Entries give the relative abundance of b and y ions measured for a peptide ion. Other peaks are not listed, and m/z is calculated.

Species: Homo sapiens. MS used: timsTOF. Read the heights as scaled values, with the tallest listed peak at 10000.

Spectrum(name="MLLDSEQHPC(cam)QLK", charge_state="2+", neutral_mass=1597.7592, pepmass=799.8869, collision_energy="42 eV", mzs=[245.132, 358.216, 473.243, 548.286, 560.275, 645.339, 689.317, 782.398, 817.376, 910.456, 954.435, 1039.499, 1126.531, 1241.558, 1339.577, 1354.642], intensities=[3010, 2561, 2769, 3599, 2837, 10000, 900, 1799, 865, 934, 2908, 692, 2422, 1661, 2457, 1592], label=["b2", "b3", "b4", "y4", "b5", "y5", "b6", "y6", "b7", "y7", "b8", "y8", "y9", "y10", "b11", "y11"])

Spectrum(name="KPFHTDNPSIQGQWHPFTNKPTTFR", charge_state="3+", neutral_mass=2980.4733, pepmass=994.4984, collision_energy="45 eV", mzs=[510.282, 621.336, 673.354, 726.357, 830.423, 840.400, 887.426, 937.453, 1186.083, 1208.642, 1305.136, 1322.649], intensities=[5615, 8848, 7002, 5156, 5229, 2615, 10000, 5078, 7231, 6230, 6001, 2153], label=["b4", "y5", "y11^2", "b6", "y13^2", "b7", "b15^2", "b8", "y20^2", "y10", "y22^2", "b12"])

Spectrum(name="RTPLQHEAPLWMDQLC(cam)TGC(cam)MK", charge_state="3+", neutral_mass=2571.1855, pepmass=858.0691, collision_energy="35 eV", mzs=[431.730, 495.205, 572.317, 596.253, 730.877, 733.410, 788.390, 820.359, 908.962, 933.490, 997.426, 1112.453, 1329.706], intensities=[10000, 3542, 8423, 4331, 4646, 2678, 6299, 6929, 3779, 1497, 4487, 3308, 4094], label=["b7^2", "y4", "b10^2", "y5", "b12^2", "b6", "b13^2", "y13^2", "b15^2", "b8", "y8", "y9", "b11"])

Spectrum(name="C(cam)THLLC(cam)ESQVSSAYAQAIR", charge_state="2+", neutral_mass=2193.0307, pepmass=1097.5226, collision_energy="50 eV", mzs=[399.145, 512.229, 625.313, 792.436, 914.386, 1129.476, 1193.627], intensities=[7456, 4363, 8726, 7090, 8726, 10000, 8911], label=["b3", "b4", "b5", "y7", "b7", "b9", "y11"])

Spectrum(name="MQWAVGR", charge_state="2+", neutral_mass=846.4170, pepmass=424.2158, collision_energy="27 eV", mzs=[232.140, 260.106, 331.209, 402.246, 588.325, 716.384], intensities=[6855, 1809, 4761, 6855, 10000, 7808], label=["y2", "b2", "y3", "y4", "y5", "y6"])